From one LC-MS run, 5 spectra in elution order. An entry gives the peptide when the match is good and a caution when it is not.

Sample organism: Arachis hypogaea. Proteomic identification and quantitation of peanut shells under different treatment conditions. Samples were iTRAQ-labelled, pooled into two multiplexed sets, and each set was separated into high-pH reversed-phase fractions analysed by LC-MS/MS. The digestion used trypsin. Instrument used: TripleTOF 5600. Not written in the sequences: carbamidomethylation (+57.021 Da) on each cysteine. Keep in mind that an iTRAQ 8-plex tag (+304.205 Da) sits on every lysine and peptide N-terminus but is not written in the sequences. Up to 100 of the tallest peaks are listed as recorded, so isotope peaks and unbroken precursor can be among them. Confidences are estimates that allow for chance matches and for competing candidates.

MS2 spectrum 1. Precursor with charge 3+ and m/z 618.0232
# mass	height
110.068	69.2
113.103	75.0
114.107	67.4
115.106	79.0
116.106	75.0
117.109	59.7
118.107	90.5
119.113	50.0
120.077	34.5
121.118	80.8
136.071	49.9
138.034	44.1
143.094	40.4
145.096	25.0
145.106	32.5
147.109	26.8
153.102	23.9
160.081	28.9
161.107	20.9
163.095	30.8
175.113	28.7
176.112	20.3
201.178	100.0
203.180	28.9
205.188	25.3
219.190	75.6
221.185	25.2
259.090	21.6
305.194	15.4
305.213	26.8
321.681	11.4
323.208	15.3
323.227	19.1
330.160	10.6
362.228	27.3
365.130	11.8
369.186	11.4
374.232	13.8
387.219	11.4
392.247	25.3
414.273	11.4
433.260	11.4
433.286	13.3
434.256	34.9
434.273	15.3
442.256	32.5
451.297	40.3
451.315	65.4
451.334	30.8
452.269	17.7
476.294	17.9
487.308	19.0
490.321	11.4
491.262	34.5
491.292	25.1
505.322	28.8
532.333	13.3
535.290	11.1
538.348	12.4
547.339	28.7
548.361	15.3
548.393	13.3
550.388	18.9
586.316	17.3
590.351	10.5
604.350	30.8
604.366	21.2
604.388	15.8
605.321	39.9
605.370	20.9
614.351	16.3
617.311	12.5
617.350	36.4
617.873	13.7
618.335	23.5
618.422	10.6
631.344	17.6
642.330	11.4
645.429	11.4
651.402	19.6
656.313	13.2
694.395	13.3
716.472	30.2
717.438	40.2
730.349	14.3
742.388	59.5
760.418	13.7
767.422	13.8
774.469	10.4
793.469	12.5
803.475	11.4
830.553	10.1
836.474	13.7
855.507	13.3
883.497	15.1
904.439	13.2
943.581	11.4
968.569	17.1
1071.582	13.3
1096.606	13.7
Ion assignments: 605.321 y5, 742.388 y6 +H, 968.569 y8 +LL, 1096.606 y9 +Q, 321.681 b3^2 +HAE, 883.497 b5 +LQ, 442.256 b5^2, 414.273 a1, 614.351 a3, 855.507 a5, 110.068 H immonium, 305.213 intact tag, 113.103 reporter, 114.107 reporter, 115.106 reporter, 116.106 reporter, 117.109 reporter, 118.107 reporter, 119.113 reporter, 121.118 reporter
Likeliest peptide: HAELQLLHESLTR as its M+1 isotope
Posterior probability: 0.20
Other contenders: GELIIDDNQVK 0.10

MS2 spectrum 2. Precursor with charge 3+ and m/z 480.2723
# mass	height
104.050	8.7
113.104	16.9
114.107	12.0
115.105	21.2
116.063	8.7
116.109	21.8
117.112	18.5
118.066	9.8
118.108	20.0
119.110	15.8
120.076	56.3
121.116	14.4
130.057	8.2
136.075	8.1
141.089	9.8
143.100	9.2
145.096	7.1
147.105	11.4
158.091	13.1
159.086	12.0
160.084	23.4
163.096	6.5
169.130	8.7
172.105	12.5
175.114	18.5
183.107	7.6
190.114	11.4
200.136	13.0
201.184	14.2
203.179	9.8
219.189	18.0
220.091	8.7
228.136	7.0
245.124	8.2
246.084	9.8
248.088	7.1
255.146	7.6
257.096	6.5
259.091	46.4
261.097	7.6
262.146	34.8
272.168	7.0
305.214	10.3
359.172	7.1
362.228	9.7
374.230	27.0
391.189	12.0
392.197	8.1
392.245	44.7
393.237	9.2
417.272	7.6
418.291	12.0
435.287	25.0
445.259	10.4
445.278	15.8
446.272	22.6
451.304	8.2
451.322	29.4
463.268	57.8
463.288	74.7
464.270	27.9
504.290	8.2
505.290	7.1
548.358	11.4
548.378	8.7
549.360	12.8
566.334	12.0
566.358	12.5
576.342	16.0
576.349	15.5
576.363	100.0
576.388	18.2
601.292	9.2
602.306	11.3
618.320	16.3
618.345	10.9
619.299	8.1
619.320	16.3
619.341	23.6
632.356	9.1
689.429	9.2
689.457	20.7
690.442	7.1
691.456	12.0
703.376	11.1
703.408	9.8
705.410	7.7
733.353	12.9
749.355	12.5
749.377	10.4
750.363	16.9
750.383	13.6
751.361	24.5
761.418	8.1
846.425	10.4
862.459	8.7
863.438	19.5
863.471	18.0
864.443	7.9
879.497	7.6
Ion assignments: 262.146 y2 +SR, 391.189 y3 +E, 618.320 y5 +NL, 749.355 y6 +M, 862.459 y7 +L, 392.245 b1 +S, 463.288 b2 +A, 576.363 b3 +I, 689.457 b4 +L, 158.091 y1-NH3, 245.124 y2-NH3, 601.292 y5-NH3, 445.278 b2-H2O, 435.287 a2, 548.378 a3, 359.172 int(LMN), 104.050 M immonium, 305.214 intact tag, 113.104 reporter, 114.107 reporter, 115.105 reporter, 116.109 reporter, 117.112 reporter, 118.108 reporter, 119.110 reporter, 121.116 reporter, 619.320 y5 iso1, 750.363 y6 iso1
Likeliest peptide: SAILMNLESR as its M+1 isotope
Posterior probability: 0.99
Modifications: only the fixed ones | Molecular formula: C54[13C]7H108N17[15N]O19S | Intensity explained: 38% | Cleavages seen: 7 of 9

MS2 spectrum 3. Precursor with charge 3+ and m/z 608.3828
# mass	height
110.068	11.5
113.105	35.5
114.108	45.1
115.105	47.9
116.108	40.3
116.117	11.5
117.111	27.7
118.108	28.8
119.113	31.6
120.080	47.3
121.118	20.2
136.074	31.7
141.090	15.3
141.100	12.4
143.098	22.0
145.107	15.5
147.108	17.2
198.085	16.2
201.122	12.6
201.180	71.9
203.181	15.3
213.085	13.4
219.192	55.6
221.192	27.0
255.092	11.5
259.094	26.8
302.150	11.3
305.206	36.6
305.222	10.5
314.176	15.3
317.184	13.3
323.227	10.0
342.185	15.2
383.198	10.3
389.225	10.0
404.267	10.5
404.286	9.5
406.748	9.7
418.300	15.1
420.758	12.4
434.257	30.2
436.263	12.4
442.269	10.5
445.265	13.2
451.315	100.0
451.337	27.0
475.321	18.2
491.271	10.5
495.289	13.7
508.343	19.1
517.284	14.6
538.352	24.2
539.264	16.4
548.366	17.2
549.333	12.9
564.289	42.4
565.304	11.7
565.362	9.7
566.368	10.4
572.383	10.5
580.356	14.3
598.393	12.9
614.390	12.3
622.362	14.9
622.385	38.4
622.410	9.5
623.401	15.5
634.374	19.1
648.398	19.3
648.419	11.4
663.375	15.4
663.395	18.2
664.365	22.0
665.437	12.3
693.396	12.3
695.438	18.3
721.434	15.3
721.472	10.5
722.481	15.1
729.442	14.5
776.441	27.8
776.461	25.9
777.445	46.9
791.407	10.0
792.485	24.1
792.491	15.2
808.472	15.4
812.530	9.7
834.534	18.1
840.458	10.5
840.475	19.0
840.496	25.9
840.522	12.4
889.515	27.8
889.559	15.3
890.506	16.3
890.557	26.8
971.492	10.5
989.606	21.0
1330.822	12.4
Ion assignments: 451.315 y1 +K, 565.362 y2 +N, 622.385 y3 +G, 834.534 y5 +LV, 564.289 b3 +GSD, 776.441 b5 +VI, 889.515 b6 +I, 113.105 reporter, 114.108 reporter, 115.105 reporter, 116.108 reporter, 116.117 reporter, 117.111 reporter, 118.108 reporter, 119.113 reporter, 121.118 reporter, 566.368 y2 iso1, 777.445 b5 iso1
Likeliest peptide: GSDVIIVLVGNK as its M+1 isotope
Posterior probability: 0.95
Modifications: only the fixed ones | Molecular formula: C68[13C]14H144N20[15N]2O23 | Intensity explained: 30% | Cleavages seen: 7 of 11

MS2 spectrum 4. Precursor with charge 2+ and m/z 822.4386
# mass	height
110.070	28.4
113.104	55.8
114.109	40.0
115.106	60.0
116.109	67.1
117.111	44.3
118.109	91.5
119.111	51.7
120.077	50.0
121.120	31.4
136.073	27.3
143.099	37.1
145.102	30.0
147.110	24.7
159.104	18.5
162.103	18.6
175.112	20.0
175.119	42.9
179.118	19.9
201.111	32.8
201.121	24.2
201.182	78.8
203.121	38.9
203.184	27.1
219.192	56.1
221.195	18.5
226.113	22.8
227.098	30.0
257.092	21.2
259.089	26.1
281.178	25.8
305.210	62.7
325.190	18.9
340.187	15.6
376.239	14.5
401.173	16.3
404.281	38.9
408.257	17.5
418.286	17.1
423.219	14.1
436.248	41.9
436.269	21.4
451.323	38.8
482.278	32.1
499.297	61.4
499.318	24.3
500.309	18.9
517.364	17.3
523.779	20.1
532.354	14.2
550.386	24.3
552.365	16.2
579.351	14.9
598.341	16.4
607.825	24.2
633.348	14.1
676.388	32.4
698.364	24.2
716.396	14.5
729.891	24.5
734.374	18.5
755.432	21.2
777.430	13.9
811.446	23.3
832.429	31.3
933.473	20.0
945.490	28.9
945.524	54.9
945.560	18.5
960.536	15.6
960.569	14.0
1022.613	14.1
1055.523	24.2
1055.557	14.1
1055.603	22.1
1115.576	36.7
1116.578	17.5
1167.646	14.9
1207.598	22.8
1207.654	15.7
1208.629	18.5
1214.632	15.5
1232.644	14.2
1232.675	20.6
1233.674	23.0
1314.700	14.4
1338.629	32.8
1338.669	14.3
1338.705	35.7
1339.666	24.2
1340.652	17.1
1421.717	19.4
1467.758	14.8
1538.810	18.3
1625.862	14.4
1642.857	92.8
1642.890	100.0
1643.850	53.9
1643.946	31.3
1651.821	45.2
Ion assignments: 175.119 y1 +R, 499.297 y4 +PQV, 832.429 y7 +GFE, 945.524 y8 +L, 1207.598 y10 +FD, 436.248 b1 +M, 811.446 b4 +FDL, 482.278 y4-NH3, 408.257 a1, 1642.857 p, 305.210 intact tag, 113.104 reporter, 114.109 reporter, 115.106 reporter, 116.109 reporter, 117.111 reporter, 118.109 reporter, 119.111 reporter, 121.120 reporter, 1643.850 p iso1
Likeliest peptide: MFDLGFEPQVR as its M+1 isotope
Posterior probability: 0.55

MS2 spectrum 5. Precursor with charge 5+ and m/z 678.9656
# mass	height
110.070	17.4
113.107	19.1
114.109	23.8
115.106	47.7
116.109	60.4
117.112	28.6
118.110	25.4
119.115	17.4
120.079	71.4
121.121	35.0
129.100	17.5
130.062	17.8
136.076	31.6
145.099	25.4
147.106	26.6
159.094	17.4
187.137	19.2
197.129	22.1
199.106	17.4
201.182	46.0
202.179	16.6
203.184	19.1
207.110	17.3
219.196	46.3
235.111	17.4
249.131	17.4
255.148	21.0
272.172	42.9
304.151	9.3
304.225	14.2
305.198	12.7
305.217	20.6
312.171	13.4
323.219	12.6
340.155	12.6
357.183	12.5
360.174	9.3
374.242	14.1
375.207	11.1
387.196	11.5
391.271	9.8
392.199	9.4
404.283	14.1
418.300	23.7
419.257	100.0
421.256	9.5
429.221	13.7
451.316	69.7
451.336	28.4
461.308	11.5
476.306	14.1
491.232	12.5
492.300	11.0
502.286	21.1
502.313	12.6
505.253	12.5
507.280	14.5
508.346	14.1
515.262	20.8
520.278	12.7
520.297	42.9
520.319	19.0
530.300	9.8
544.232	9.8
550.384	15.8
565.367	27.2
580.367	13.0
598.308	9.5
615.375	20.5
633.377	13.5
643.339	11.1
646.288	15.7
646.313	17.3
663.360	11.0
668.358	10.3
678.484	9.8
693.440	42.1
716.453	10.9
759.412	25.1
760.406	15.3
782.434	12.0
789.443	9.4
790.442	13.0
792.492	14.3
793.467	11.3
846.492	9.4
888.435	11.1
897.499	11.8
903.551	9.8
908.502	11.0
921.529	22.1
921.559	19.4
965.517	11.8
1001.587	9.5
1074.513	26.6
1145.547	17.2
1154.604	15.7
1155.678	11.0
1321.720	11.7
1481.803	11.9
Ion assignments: 272.172 y2 +PR, 515.262 y4 +NE, 646.288 y5 +M, 888.435 y7 +EL, 1074.513 y8 +W, 1145.547 y9 +A, 419.257 b1 +N, 520.297 b2 +T, 633.377 b3 +I, 255.148 y2-NH3, 249.131 y4-H2O^2, 502.286 b2-H2O, 615.375 b3-H2O, 492.300 a2, 530.300 int(PTIFA), 663.360 int(KDD), 782.434 int(AYKD), 136.076 Y immonium, 159.094 W immonium, 113.107 reporter, 114.109 reporter, 115.106 reporter, 116.109 reporter, 117.112 reporter, 118.110 reporter, 119.115 reporter, 121.121 reporter
Likeliest peptide: NTITGVAYKDDPTIFAWELMNEPR as its M+1 isotope
Posterior probability: 0.85
Modifications: only the fixed ones | Molecular formula: C139[13C]14H237N37[15N]2O45S | Intensity explained: 36% | Cleavages seen: 9 of 23